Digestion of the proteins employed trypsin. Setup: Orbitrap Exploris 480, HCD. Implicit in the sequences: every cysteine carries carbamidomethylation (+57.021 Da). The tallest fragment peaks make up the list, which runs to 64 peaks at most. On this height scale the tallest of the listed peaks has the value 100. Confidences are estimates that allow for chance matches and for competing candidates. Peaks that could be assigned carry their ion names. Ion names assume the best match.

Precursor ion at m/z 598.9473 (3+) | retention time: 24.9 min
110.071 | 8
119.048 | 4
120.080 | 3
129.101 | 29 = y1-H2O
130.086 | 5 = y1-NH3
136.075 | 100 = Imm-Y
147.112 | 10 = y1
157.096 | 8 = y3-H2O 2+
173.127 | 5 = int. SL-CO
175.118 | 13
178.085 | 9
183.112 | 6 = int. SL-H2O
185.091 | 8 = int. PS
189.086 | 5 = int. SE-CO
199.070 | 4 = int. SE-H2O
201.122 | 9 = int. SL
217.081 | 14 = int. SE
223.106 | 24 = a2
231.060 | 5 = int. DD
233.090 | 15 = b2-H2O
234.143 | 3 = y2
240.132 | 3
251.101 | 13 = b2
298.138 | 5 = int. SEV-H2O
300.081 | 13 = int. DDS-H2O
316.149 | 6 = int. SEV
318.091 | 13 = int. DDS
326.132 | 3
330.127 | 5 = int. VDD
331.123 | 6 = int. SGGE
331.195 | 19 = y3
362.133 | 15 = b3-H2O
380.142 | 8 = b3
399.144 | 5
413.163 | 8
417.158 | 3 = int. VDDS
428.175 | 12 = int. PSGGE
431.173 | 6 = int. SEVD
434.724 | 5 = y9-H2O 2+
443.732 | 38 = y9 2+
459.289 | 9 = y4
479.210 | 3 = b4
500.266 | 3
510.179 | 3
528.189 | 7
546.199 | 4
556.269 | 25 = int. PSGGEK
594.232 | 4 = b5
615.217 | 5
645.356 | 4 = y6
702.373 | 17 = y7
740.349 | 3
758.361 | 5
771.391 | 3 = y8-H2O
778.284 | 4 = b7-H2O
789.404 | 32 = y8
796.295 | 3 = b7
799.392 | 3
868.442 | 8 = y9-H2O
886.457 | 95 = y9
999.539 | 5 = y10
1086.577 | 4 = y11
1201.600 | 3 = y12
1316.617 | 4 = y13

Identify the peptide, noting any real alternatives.
YSEVDDSLPSGGEKPSK, almost certain, 99%

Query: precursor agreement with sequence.
The mass error is -6.6 ppm, as the calculated m/z is 598.9513.

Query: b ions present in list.
b2, b3, b4, b5 and b7.

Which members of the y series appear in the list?
y1, y2, y3, y4, y6, y7, y8, y9, y10, y11, y12 and y13.

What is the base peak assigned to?
Ion: Imm-Y. m/z: 136.075. Corresponds to the immonium ion of tyrosine.